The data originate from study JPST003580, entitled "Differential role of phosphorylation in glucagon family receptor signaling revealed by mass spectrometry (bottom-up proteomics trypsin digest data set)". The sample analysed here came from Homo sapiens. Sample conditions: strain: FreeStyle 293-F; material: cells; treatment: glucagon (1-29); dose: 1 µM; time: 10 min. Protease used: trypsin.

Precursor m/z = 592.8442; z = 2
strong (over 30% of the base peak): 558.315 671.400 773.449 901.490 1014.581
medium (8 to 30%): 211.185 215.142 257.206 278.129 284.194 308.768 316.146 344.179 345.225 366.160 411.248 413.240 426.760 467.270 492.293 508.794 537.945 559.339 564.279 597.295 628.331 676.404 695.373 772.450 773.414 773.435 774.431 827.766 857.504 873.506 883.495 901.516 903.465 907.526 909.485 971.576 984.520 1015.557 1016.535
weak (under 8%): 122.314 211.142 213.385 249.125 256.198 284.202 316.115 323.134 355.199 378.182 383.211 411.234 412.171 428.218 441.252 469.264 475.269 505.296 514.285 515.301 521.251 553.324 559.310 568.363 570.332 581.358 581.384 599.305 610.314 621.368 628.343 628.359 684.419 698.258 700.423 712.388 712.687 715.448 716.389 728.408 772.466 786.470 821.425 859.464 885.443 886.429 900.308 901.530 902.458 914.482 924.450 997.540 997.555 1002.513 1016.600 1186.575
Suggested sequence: [Carbamidomethyl]-LLETLFVHR (prob. 90%)
Modified residues: carbamidomethylation on the N-terminus
Chemical formula: C55H89N15O14
Calculated mass: 1183.6713 Da
Error: +2.1 ppm
Backbone bonds with an ion: 7 of 8
Species: Homo sapiens
Precursor neutral mass: 1183.674 Da
Order not shown by the fragments: H8-R9
Peaks accounted for: {"a2": 256.198, "b2": 284.194, "int. LET": 344.179, "y3": 411.248, "b3": 413.240, "b4": 514.285, "y4": 558.315, "y5": 671.400, "y6": 772.450, "b6": 774.431, "b7": 873.506, "y7-18": 883.495, "y7": 901.490, "y8-17": 997.540, "y8": 1014.581}